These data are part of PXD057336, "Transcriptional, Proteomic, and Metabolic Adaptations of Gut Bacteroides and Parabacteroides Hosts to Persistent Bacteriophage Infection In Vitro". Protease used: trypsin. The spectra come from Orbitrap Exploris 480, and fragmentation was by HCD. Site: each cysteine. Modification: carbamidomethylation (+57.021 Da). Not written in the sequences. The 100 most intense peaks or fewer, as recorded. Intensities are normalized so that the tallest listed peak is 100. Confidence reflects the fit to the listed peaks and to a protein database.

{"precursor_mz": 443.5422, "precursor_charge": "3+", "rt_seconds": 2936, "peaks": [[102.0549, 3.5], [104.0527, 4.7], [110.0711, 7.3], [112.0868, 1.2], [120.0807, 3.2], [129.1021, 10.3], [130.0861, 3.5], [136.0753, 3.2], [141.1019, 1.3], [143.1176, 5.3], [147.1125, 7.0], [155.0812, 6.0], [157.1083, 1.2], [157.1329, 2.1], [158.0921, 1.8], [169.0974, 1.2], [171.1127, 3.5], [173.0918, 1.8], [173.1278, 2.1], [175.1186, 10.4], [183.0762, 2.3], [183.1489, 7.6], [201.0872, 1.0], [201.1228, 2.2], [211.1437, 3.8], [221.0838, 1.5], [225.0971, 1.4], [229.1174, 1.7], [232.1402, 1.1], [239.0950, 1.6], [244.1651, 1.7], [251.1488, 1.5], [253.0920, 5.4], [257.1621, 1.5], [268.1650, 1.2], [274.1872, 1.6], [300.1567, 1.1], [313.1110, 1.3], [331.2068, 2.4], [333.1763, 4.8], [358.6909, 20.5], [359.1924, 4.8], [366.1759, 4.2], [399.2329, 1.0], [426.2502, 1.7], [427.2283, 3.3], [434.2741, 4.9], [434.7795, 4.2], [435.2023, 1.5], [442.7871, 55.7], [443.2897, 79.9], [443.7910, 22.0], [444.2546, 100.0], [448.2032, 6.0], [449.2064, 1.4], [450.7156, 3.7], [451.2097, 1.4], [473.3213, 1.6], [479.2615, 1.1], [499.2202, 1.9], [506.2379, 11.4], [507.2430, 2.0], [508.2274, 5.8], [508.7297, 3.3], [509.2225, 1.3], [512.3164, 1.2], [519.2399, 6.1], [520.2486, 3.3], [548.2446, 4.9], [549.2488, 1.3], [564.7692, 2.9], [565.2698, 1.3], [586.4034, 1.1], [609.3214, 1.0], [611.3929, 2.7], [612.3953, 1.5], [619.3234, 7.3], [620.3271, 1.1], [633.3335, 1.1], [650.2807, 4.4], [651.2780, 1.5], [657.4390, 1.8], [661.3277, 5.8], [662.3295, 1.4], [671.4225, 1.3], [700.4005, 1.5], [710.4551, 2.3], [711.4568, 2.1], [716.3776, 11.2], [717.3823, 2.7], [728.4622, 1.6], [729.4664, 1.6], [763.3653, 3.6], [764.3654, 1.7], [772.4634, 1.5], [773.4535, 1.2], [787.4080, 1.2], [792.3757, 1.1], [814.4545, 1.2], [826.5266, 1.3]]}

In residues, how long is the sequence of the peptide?
Residue count: 12.

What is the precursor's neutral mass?
Computed: 1327.605 Da. Method: (m/z − 1.00728) × 3.

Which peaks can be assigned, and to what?
129.1021 = y1-H2O, 110.0711 = H immonium, 147.1125 = y1, 519.2399 = y5, 448.2032 = y4, 661.3277 = b6-H2O, 508.2274 = y9(2+), 548.2446 = b5-H2O, 333.1763 = y3, 104.0527 = M immonium, 650.2807 = y6, 366.1759 = int(IDH), 450.7156 = y8(2+), 763.3653 = y7, 130.0861 = y1-NH3, 102.0549 = a1, 508.7297 = y9(2+) 13C, 564.7692 = y10(2+), 183.0762 = b2-H2O, 499.2202 = y9-H2O(2+), 173.0918 = a2, 764.3654 = y7 13C, 651.2780 = y6 13C, 662.3295 = b6-H2O 13C, 449.2064 = y4 13C, 565.2698 = y10(2+) 13C, 549.2488 = b5-H2O 13C, 300.1567 = int(AID), 792.3757 = b7-H2O, 479.2615 = int(IDHL), 201.0872 = b2

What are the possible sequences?
EAIDHLMAN(deam)GEK
Reliability: confident